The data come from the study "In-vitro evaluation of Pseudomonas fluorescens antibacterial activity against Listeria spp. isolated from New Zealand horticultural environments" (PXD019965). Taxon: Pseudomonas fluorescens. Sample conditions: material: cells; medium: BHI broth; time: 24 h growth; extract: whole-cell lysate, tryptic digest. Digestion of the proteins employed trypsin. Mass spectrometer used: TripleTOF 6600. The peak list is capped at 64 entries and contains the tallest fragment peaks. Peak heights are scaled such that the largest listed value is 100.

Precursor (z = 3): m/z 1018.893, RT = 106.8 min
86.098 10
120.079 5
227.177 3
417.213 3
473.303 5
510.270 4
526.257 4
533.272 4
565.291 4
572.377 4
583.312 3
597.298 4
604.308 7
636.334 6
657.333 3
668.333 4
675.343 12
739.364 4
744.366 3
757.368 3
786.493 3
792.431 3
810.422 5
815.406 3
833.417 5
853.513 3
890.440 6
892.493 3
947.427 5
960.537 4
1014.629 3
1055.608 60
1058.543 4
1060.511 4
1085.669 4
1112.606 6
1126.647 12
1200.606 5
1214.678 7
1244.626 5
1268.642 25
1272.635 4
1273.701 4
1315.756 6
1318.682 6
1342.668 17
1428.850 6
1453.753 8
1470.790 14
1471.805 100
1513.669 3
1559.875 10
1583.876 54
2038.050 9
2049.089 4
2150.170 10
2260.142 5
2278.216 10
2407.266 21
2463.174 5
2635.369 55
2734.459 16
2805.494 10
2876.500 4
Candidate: IILALEAEQMTKEIPTFAPGDTIVVQVK
Probability correct: 0.90
Also possible: n/a
Modifications: none
Molecular formula: C139H232N32O42S
Share of listed intensity explained: 45%
Cleavages seen: 10 of 27
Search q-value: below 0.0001
Protein: Large ribosomal subunit protein bL19 (rplS, Q3KHJ1)
Location: 5-32
Observed mass: 3053.657 Da
Explained peaks:
imm. L/I: 86.098
imm. F: 120.079
b2: 227.177
internal-PTFA: 417.213
y4: 473.303
y5: 572.377
internal-PGDTIV: 583.312
b14(2+): 792.431
b8: 853.513
y10: 1055.608
b10: 1112.606
y11: 1126.647
y12: 1273.701
b13-NH3: 1453.753
b13: 1470.790
y14: 1471.805
b14: 1583.876